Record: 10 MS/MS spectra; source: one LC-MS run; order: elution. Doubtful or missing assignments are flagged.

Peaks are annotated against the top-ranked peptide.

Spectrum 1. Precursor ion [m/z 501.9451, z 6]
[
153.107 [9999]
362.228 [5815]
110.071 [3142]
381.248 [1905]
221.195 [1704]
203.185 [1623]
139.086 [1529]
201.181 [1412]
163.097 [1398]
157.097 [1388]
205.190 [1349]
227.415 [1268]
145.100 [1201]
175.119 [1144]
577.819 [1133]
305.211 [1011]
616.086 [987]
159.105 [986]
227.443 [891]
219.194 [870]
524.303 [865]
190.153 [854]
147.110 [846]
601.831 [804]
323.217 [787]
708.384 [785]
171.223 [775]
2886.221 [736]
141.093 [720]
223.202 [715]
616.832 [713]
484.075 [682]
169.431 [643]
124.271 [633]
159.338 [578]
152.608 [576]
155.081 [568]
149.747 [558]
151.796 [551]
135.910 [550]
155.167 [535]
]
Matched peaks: none
What it could be: no reliable match

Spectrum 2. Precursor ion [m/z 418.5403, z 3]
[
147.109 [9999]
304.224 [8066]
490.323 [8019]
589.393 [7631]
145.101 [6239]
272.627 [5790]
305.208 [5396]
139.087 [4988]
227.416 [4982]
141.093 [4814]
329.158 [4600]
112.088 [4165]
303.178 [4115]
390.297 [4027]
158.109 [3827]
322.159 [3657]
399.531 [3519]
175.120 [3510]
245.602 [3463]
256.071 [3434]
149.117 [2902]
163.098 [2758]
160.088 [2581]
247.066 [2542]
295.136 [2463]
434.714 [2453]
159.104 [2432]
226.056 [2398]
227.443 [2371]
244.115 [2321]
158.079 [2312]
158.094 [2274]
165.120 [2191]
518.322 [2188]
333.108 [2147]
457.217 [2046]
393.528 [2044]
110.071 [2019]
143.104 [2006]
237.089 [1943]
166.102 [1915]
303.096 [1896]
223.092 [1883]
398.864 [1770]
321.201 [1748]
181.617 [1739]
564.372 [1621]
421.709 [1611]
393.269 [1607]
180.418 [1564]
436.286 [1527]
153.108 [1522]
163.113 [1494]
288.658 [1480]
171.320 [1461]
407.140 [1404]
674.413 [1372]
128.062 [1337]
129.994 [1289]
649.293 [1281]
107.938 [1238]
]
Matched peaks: none
What it could be: unassigned

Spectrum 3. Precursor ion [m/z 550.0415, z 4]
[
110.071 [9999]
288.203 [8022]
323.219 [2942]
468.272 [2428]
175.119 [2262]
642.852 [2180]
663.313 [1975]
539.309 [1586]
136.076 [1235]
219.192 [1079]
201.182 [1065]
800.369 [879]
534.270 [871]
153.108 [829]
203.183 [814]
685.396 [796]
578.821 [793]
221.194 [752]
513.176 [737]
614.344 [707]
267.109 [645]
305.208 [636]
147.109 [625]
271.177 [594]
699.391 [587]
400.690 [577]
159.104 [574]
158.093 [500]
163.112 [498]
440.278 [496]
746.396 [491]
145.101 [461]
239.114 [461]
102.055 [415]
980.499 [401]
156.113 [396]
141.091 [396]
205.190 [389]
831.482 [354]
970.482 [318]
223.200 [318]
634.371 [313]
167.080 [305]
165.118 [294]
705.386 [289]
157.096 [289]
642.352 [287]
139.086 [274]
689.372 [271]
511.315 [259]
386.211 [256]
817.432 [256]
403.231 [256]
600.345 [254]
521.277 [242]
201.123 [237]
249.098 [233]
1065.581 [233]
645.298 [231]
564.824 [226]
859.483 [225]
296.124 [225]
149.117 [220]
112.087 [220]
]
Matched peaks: none
What it could be: no confident match

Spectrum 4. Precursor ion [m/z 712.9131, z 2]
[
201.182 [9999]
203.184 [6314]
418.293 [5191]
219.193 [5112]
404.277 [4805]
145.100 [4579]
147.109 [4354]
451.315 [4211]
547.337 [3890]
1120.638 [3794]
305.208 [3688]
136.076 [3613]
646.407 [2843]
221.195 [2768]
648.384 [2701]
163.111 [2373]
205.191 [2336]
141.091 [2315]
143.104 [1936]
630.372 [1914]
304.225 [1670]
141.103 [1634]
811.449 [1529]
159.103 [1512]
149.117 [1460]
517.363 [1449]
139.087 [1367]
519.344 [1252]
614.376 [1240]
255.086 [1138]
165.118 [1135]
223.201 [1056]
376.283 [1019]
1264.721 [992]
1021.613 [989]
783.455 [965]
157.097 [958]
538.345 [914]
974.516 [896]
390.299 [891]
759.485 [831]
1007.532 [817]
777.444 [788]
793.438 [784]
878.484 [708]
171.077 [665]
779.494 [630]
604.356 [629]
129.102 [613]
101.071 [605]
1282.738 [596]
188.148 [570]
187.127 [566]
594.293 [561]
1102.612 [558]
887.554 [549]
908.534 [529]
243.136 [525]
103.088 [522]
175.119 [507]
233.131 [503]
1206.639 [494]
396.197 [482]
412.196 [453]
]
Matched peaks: {"y1": 451.315, "y2": 538.345, "y6": 878.484, "y7": 1007.532, "b1": 418.293, "b2": 547.337, "b7": 974.516, "a1": 390.299, "a2": 519.344}
What it could be: {"(itraq8)-LEDPAGSK(itraq8)": "35%", "(itraq8)-LTELTSSTLR": "10%"}

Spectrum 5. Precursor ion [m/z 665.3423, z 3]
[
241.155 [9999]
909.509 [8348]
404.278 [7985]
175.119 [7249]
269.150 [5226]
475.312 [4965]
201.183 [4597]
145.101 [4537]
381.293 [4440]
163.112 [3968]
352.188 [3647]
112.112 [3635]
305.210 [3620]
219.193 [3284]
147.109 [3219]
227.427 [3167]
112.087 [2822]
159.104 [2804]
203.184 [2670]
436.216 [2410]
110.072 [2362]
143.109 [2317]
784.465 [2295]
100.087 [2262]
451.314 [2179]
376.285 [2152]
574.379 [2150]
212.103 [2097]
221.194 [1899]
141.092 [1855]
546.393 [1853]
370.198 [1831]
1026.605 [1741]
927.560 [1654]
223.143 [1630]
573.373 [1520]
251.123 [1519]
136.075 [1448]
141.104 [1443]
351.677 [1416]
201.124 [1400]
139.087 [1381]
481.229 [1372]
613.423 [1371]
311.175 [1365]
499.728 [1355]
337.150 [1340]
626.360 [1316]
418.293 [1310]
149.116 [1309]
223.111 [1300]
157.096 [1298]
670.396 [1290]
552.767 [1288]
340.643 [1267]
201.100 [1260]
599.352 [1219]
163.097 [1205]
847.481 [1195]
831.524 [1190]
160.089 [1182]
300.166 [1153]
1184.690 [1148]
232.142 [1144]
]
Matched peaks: none
What it could be: no reliable match

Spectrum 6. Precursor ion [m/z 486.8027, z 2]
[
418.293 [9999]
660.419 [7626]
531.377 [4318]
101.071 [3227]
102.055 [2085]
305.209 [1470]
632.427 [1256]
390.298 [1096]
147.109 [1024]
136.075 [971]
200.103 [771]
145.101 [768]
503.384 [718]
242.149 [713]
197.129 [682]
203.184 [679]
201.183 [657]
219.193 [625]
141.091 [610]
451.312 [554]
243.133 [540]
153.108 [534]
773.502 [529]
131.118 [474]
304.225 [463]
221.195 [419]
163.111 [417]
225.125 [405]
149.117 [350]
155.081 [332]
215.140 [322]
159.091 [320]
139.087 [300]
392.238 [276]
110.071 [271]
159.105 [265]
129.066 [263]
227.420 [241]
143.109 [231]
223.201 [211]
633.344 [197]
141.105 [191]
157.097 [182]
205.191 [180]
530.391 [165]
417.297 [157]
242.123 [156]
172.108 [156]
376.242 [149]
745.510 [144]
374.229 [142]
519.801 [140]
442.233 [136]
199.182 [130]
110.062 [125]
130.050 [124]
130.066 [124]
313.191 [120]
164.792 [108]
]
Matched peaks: none
What it could be: unassigned

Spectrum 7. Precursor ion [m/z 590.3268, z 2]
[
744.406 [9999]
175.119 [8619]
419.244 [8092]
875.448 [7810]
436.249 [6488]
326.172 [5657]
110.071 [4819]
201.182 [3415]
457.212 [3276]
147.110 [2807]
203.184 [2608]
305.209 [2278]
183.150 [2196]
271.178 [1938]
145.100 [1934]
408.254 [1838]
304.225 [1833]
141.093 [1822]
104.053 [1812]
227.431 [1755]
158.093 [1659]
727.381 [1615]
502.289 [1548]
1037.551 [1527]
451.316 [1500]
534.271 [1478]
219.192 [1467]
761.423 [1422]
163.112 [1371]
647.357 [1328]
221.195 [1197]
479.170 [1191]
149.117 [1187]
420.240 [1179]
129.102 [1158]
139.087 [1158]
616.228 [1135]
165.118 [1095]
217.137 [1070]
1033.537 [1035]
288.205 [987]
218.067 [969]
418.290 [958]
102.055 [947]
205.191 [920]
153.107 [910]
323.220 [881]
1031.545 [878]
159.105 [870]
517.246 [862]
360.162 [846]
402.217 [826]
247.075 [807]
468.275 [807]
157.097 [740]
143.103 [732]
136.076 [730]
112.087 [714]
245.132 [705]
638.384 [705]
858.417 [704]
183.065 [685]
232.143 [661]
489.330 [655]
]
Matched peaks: {"y1": 175.119, "y2": 288.205, "y3": 419.244, "y4": 534.271, "y5": 647.357, "y6": 744.406, "b1": 436.249, "b4": 761.423, "y1-NH3": 158.093, "y2-NH3": 271.178, "y3-NH3": 402.217, "y4-NH3": 517.246, "y6-NH3": 727.381, "a1": 408.254, "internal-PLD": 326.172, "internal-LDM": 360.162, "internal-PLDM": 457.212, "immonium M": 104.053, "immonium R-NH3": 112.087}
What it could be: {"(itraq8)-MPLDMLR": "95%"}
Calculated monoisotopic mass: 1178.6458 Da | Explained intensity: 47% | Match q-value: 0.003

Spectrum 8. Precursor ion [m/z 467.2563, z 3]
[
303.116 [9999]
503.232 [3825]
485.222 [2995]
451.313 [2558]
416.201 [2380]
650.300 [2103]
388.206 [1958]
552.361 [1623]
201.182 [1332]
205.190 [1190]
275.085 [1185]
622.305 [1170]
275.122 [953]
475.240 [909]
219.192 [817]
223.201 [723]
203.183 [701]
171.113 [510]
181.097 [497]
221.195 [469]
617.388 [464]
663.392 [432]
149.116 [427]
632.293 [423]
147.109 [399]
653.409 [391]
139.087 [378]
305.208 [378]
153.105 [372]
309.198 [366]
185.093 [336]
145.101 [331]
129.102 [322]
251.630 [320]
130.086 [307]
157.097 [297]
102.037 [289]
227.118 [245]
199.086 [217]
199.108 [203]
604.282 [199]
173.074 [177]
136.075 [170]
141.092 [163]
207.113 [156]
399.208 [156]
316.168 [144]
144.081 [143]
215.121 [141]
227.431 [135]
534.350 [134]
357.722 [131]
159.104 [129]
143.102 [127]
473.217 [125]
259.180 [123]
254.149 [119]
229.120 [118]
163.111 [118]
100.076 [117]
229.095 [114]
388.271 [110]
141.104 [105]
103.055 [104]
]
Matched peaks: none
What it could be: unassigned

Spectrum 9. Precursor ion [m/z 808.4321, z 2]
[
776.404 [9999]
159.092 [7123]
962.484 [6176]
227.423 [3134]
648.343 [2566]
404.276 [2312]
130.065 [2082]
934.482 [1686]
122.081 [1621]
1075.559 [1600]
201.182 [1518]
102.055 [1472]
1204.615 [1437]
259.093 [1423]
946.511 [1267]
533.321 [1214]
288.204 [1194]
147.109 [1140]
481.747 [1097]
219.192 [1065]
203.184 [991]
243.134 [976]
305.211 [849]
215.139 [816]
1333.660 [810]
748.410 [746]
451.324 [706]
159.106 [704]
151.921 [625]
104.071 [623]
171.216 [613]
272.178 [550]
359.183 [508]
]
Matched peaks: none
What it could be: no peptide assigned

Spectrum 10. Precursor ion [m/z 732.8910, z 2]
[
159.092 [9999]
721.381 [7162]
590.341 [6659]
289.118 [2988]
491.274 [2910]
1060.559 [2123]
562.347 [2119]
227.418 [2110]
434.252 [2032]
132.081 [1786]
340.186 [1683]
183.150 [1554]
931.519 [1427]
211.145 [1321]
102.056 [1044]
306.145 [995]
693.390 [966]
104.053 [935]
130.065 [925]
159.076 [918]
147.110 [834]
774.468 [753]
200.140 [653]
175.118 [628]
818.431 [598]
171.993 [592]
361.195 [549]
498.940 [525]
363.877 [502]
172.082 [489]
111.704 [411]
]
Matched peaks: {"y2": 306.145, "b1": 434.252, "b2": 491.274, "b3": 590.341, "b4": 721.381, "b5": 818.431, "b6": 931.519, "b7": 1060.559, "y1-H2O": 102.056, "a3": 562.347, "a4": 693.390, "internal-PLE": 340.186, "immonium M": 104.053, "immonium W": 159.092}
What it could be: {"(itraq8)-EGVMPLEVWT": "95%"}
Calculated monoisotopic mass: 1463.7637 Da | Explained intensity: 70% | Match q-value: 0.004 | From protein: Phospholipase (PLD2, A0A452FI82)

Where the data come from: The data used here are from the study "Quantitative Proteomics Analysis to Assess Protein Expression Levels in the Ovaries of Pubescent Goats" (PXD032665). Species of origin: Capra hircus. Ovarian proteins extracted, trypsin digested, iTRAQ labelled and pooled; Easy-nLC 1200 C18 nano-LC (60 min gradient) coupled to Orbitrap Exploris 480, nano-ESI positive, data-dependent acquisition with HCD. Experimental condition: strain: Anhui white goat; material: ovary; itraq mix: prepubertal and pubertal ovaries. Peptides were produced with trypsin as the protease.